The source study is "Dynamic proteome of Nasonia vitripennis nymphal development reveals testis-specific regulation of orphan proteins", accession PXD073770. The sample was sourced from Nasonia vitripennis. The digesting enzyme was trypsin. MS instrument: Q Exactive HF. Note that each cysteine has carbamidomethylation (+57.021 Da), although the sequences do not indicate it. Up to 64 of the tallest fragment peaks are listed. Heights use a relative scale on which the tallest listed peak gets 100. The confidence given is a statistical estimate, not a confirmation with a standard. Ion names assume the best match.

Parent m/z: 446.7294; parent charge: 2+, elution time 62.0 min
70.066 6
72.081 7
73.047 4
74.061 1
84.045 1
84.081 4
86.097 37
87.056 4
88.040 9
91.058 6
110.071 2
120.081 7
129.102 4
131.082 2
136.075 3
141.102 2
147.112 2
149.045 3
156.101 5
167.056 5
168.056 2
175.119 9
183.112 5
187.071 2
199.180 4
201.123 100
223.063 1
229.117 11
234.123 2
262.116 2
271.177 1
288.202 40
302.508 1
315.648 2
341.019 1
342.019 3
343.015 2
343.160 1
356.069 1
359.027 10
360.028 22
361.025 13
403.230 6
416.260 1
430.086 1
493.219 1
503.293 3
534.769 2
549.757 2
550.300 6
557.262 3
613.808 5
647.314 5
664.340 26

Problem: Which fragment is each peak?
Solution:
- y1, 175.119
- y2, 288.202
- y3, 403.230
- y4, 550.300
- y5, 664.340
- b2, 229.117
- b3, 343.160
- y2-NH3, 271.177
- y5-NH3, 647.314
- a1, 88.040
- a2, 201.123
- NF-CO internal, 234.123
- NF internal, 262.116
- immonium L/I, 86.097
- immonium N, 87.056
- immonium F, 120.081

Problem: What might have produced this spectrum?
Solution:
  DINFDLR 99%

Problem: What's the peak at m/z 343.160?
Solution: m/z 343.160 = b3; the first 3 residues (DIN), charge 1+.

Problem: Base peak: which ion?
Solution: It is a2 at m/z 201.123: the first 2 residues (DI), charge 1+, minus CO.